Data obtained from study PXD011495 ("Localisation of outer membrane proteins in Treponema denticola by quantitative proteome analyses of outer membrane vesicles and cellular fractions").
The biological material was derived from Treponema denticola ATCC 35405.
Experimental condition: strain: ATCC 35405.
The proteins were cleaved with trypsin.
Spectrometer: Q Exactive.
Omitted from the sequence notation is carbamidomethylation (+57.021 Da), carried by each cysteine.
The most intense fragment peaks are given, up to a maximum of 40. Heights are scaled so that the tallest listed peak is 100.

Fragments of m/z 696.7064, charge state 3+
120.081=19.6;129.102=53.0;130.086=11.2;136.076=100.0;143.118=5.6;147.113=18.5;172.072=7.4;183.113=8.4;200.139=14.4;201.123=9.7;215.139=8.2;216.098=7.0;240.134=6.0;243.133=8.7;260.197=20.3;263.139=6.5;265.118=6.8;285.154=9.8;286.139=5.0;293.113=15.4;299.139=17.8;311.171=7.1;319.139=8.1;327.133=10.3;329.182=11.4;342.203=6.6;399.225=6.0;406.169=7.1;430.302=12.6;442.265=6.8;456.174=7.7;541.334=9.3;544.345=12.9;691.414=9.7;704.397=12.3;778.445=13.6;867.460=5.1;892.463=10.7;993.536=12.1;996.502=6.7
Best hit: AKEIVYYEVTNSFNGILK (secure)
PTMs: none; Chemical formula: C97H150N22O29; Error: +1.7 ppm; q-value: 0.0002; Protein's organism: Treponema denticola; Precursor neutral mass: 2087.097 Da
Peak labels: 120.081 -> F immonium, 129.102 -> y1-H2O, 130.086 -> y1-NH3, 136.076 -> Y immonium, 147.113 -> y1, 172.072 -> internal NG, 183.113 -> b2-NH3, 200.139 -> b2, 201.123 -> internal VT, 215.139 -> internal EI-CO, 216.098 -> internal TN, 243.133 -> internal EI, 260.197 -> y2, 263.139 -> internal VY, 265.118 -> internal YE-CO, 285.154 -> internal NGI, 293.113 -> internal YE, 299.139 -> internal YY-CO, 311.171 -> b3-H2O, 319.139 -> internal FNG, 327.133 -> internal YY, 329.182 -> b3, 342.203 -> internal EIV, 406.169 -> internal SFNG, 430.302 -> y4, 442.265 -> b4, 456.174 -> internal YYE, 541.334 -> b5, 544.345 -> y5, 691.414 -> y6, 704.397 -> b6, 778.445 -> y7, 867.460 -> b7, 993.536 -> y9, 996.502 -> b8